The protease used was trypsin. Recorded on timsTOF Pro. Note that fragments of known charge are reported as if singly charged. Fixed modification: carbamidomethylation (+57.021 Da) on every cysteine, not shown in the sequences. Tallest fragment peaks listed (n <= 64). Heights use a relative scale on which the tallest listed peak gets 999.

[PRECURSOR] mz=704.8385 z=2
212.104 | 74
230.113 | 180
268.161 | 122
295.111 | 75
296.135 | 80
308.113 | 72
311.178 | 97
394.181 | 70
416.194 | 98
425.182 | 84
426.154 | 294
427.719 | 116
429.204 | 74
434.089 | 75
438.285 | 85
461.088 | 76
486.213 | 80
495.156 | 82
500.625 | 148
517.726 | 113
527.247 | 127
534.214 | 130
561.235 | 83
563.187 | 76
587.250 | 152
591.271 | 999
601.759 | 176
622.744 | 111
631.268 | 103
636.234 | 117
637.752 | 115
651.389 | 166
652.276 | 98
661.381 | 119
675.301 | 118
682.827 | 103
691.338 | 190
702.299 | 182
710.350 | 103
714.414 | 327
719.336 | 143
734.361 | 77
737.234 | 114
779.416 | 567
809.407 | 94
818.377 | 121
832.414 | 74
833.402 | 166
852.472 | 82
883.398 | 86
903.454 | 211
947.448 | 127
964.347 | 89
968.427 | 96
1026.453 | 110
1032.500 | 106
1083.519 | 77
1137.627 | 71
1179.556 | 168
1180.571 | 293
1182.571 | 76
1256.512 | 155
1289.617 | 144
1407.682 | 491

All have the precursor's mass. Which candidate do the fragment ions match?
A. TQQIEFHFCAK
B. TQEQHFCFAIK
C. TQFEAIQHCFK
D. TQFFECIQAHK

C
How many b and y ions match? 2 for A, 2 for B, 7 for C and 3 for D.

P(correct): 99%
Assigned peaks: y4 = 591.271, int(QHC) = 426.154, y7 = 903.454, y5-NH3 = 702.299, b2 = 230.113, y9 = 1179.556, y10-H2O = 1289.617, y5 = 719.336, y8 = 1032.500, b2-H2O = 212.104, y6 = 832.414